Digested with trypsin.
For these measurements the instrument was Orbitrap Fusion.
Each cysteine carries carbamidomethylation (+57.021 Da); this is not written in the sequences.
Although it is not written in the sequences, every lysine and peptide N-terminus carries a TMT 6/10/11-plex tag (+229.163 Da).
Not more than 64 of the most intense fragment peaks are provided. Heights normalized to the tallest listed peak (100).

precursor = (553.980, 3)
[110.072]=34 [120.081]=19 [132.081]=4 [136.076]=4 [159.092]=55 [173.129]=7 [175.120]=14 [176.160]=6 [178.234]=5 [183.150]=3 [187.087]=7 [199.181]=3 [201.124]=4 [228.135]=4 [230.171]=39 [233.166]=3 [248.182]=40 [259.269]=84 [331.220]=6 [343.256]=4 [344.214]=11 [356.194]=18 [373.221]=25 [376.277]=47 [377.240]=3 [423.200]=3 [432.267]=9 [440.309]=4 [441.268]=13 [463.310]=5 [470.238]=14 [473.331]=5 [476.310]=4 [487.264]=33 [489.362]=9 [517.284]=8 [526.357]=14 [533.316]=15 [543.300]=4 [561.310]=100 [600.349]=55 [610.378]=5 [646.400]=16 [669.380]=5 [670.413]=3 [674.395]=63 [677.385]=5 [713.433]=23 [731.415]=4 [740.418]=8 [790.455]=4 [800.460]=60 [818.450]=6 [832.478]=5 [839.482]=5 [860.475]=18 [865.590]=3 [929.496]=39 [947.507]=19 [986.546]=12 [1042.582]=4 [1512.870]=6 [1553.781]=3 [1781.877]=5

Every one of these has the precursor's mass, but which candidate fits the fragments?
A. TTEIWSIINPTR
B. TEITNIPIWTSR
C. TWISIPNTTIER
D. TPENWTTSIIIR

A, TTEIWSIINPTR.

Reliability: 0.99
Peak identities: 159.092 W immonium, 173.129 internal SI-CO, 175.120 y1, 201.124 internal SI, 228.135 internal IN, 230.171 intact tag, 331.220 b1, 356.194 y3-NH3, 373.221 y3, 432.267 b2, 470.238 y4-NH3, 487.264 y4, 533.316 a3, 543.300 b3-H2O, 561.310 b3, 600.349 y5, 646.400 a4, 674.395 b4, 713.433 y6, 800.460 y7, 832.478 a5, 860.475 b5, 929.496 b6-H2O, 947.507 b6, 986.546 y8, 1042.582 b7-H2O